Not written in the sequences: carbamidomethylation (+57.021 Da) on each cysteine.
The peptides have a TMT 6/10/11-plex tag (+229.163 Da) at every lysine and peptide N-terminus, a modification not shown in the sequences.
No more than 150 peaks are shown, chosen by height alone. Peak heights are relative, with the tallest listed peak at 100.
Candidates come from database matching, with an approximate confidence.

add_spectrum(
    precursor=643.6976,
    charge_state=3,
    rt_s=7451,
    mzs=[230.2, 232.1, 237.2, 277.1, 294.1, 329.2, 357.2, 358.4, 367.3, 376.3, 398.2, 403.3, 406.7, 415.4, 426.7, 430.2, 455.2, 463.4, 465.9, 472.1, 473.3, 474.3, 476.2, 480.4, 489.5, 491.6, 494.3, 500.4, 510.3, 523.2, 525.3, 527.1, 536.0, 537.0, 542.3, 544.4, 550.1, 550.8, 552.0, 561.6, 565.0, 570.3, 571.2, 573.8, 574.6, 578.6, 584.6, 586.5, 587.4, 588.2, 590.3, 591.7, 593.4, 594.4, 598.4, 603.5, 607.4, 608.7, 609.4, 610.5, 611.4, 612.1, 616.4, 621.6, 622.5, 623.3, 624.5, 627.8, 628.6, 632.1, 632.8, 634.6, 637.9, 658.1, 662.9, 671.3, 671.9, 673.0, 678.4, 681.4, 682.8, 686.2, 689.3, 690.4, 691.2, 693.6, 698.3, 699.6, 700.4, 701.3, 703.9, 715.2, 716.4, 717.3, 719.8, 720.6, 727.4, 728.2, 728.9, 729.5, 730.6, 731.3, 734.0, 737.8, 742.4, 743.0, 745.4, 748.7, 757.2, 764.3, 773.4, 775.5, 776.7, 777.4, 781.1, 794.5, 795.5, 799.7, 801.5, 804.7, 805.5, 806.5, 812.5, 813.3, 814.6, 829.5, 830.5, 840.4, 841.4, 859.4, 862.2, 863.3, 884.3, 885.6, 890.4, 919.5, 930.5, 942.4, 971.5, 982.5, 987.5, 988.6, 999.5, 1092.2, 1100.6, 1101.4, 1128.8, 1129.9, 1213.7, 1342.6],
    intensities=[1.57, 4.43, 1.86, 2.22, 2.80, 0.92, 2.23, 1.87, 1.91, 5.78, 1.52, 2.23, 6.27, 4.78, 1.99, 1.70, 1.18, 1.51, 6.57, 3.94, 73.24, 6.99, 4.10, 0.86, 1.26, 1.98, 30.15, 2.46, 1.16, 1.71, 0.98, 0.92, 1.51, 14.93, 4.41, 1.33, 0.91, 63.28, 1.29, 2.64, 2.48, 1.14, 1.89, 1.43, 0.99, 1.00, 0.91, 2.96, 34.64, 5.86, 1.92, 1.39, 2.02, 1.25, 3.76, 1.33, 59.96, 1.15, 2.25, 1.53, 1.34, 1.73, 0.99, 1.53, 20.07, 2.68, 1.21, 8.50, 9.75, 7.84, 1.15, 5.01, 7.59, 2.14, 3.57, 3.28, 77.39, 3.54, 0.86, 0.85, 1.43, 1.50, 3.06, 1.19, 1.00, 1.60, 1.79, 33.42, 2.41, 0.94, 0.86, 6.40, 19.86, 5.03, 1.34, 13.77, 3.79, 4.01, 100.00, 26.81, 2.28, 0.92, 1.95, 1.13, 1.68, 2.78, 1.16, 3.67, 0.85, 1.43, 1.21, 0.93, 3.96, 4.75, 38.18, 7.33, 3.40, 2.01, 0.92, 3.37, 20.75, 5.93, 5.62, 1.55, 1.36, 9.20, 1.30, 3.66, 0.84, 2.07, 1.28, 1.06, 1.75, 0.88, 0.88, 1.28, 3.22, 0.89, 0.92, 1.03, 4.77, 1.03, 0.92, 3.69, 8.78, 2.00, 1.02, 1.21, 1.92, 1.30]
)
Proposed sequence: HISYEAGILENPK
Confidence in the match: high
PTMs: only the fixed ones
Elemental formula: C82[13C]8H143N19[15N]2O25
Monoisotopic mass: 1928.0773 Da
Precursor mass error: -3.3 ppm
Explained intensity: 57%
Bonds covered: 8 of 12
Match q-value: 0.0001
From protein: Argininosuccinate synthase (Ass1, P09034)
Neutral mass: 1928.071 Da
Cleavage: one end was not made by the enzyme
Ion assignments: y1 (376.3); b6++ (465.9); y2 (473.3); y2 13C (474.3); b7++ (494.3); y7++ (500.4); b8++ (550.8); y3 (587.4); y3 13C (588.2); b9++ (607.4); b10++ (671.9); y4 (716.4); y4 13C (717.3); b11-NH3++ (720.6); b11++ (728.9); b12++ (777.4); y5-NH3 (812.5); y5-NH3 13C (813.3); y5 (829.5); y5 13C (830.5); b5 (859.4); b6 (930.5); b7 (987.5); b7 13C (988.6); b8 (1100.6); b8 13C (1101.4)

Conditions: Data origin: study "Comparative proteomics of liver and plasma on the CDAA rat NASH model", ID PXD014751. Sample source (organism): Rattus norvegicus. Sample conditions: strain: Han Wistar (RjHan:WI); time: 12 weeks on diet; diet: CDAA and CSAA animals mixed in one TMT plex. enzyme=trypsin. Mass spectrometer: Orbitrap Fusion Lumos. Fragmentation method: CID. Fragment tolerance: 0.5 m/z.